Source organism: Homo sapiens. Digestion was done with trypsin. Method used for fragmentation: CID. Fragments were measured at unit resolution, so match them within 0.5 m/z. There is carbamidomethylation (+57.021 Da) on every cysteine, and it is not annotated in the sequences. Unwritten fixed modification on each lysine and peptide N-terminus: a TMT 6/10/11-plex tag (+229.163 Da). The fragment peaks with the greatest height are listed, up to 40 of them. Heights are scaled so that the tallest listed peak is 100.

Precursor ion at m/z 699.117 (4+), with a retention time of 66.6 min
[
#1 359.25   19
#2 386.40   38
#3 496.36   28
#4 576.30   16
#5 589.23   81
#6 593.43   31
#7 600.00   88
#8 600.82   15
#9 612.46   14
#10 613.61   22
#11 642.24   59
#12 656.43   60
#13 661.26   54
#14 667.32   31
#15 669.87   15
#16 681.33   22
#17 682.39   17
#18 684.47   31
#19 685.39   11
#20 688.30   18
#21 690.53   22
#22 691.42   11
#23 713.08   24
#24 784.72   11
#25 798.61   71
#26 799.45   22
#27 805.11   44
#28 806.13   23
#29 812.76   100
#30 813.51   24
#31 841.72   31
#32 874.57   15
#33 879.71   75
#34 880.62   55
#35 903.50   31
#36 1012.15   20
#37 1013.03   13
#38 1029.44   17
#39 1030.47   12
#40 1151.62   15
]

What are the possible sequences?
EPVEETDRPSPEPSNEAAKPR
How sure: confident

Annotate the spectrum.
y5²⁺ (386.40) | y9²⁺ (600.00) | y11²⁺ (713.08) | y13²⁺ (805.11) | y14³⁺ (589.23) | y16³⁺ (661.26) | y20³⁺ (812.76) | b1 (359.25) | b4 (684.47) | b7 (1029.44) | b8²⁺ (593.43) | b9²⁺ (642.24) | b12²⁺ (798.61) | b16²⁺ (1012.15) | b19³⁺ (841.72) | y3-NH3 (612.46) | b7 iso1 (1030.47)

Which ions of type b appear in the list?
b1, b4, b7, b8, b9, b12, b16 and b19.

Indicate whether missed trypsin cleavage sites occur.
None were missed.

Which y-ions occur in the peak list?
y5, y9, y11, y13, y14, y16 and y20.

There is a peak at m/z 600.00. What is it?
m/z 600.00 represents y9²⁺, namely the last 9 residues (PSNEAAKPR), charge 2+.